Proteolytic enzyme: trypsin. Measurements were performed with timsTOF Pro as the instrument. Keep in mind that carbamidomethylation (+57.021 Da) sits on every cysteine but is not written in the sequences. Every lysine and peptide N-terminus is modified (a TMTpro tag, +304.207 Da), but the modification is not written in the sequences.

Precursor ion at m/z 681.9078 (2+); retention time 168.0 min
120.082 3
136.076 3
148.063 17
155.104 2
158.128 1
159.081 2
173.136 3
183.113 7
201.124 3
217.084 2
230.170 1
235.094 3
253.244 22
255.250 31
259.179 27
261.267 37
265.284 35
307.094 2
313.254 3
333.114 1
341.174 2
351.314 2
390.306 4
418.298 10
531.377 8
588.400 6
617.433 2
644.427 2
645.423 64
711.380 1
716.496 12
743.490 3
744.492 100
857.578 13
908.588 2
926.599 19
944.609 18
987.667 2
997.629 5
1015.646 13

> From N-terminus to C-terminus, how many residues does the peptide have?
It contains 11 residues.

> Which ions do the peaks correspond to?
y1 148.06
int. IS-H2O 183.11
int. IS 201.12
y2-H2O 217.08
y2 235.09
a1 390.31
b1 418.30
b2 531.38
b3 588.40
a4 617.43
b4 645.42
a5 716.50
b5 744.49
b6 857.58
b7-H2O 926.60
b7 944.61
b8-H2O 997.63
b8 1015.65

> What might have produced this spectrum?
  ILGGVISAISE: 0.99

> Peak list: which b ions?
b1, b2, b3, b4, b5, b6, b7 and b8.

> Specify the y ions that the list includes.
y1 and y2.

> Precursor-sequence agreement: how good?
Against the calculated m/z of 681.9118, the error is -5.9 ppm.

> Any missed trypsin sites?
No site was missed.